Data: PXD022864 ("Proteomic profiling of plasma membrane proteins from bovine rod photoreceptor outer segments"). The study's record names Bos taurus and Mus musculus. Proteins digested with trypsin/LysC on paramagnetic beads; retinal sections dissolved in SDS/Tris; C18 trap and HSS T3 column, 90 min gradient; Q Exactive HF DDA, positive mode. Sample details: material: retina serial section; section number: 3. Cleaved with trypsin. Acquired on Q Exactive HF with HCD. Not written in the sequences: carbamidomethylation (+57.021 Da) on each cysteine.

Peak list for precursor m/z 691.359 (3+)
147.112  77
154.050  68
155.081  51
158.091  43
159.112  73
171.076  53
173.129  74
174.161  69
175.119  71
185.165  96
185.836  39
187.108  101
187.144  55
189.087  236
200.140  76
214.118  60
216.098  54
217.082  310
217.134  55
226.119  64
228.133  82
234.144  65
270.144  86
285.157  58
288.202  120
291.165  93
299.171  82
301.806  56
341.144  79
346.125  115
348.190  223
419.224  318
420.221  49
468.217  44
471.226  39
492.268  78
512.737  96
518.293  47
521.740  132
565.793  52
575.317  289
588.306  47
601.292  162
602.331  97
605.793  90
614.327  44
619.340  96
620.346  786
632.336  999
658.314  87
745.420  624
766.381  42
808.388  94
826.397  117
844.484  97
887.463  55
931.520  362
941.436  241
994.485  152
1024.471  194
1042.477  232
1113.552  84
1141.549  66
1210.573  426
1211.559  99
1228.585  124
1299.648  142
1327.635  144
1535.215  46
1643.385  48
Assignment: SEEVRPQDTVSVIGGVAGGSK 0.99
Formula: C86H146N26O33
Calculated mass: 2071.0546 Da
Explained intensity: 71%
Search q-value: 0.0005
Residues the ladder does not order: S1-E2, V4-R5, P6-Q7
Annotated peaks: 147.112: y1, 159.112: int(VS-28), 187.108: int(VS), 189.087: a2, 214.118: int(GGV), 217.082: b2, 226.119: int(PQ), 228.133: int(IGG), 234.144: y2, 285.157: int(GGVA), 291.165: y3, 341.144: int(PQD), 346.125: b3, 348.190: y4, 419.224: y5, 471.226: b8^2, 512.737: b9-18^2, 518.293: y6, 521.740: b9^2, 575.317: y7, 601.292: b5, 605.793: b11-18^2, 614.327: y8-18, 632.336: y8, 745.420: y9, 808.388: b7-18, 826.397: b7, 844.484: y10, 931.520: y11, 941.436: b8, 1024.471: b9-18, 1042.477: b9, 1113.552: a10, 1141.549: b10, 1210.573: b11-18, 1211.559: b11-17, 1228.585: b11, 1299.648: a12, 1327.635: b12